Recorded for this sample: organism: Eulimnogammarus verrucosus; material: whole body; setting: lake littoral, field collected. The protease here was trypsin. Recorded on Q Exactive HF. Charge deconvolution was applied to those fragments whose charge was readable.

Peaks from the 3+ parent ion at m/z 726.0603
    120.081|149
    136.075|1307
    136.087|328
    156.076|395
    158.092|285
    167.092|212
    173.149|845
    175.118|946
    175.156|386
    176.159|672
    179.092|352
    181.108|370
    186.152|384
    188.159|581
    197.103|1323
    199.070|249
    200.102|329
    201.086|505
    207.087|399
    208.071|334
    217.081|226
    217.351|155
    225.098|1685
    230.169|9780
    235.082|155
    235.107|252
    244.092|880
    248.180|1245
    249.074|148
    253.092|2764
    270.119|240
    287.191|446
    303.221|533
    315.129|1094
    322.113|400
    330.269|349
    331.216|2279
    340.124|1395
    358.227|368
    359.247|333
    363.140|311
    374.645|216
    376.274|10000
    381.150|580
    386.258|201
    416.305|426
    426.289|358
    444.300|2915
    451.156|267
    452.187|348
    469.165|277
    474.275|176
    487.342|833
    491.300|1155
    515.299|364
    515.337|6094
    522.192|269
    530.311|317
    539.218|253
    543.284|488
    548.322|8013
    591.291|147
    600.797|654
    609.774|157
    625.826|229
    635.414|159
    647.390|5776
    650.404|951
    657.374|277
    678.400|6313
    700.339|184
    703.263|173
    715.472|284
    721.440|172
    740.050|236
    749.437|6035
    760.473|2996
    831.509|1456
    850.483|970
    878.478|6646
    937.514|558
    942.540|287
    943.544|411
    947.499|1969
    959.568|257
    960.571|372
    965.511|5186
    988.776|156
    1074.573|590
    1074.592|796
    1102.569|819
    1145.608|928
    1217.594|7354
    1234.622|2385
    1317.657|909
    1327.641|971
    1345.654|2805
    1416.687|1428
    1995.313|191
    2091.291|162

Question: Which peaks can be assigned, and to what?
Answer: 376.274 = y1; 491.300 = y2; 548.322 = y3; 647.390 = y4; 760.473 = y5; 831.509 = y6; 959.568 = y7; 1074.592 = y8; 331.216 = b1; 444.300 = b2; 515.337 = b3; 678.400 = b4; 749.437 = b5; 878.478 = b6; 965.511 = b7; 1102.569 = b8; 1217.594 = b9; 1345.654 = b10; 1416.687 = b11; 359.247 = y1-NH3; 474.275 = y2-NH3; 530.311 = y3-H2O; 942.540 = y7-NH3; 426.289 = b2-H2O; 947.499 = b7-H2O; 1327.641 = b10-H2O; 700.339 = b11-NH3(2+); 303.221 = a1; 416.305 = a2; 487.342 = a3; 650.404 = a4; 721.440 = a5; 850.483 = a6; 937.514 = a7; 1074.573 = a8; 1317.657 = a10; 197.103 = internal SH-CO; 199.070 = internal ES-H2O; 200.102 = internal QA; 201.086 = internal AE; 207.087 = internal SH-H2O; 217.081 = internal ES; 225.098 = internal SH; 235.107 = internal AY; 244.092 = internal DQ; 253.092 = internal HD; 315.129 = internal DQA; 322.113 = internal SHD-H2O; 340.124 = internal SHD; 381.150 = internal HDQ; 452.187 = internal HDQA; 469.165 = internal ESHD; 136.075 = imm(Y); 230.169 = tag ion

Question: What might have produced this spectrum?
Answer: [TMT6plex]-TIAYAESHDQALVGDK[TMT6plex]
Assignment confidence: 99%

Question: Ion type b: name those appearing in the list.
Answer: b1, b2, b3, b4, b5, b6, b7, b8, b9, b10 and b11.

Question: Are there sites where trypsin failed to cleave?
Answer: Zero missed sites.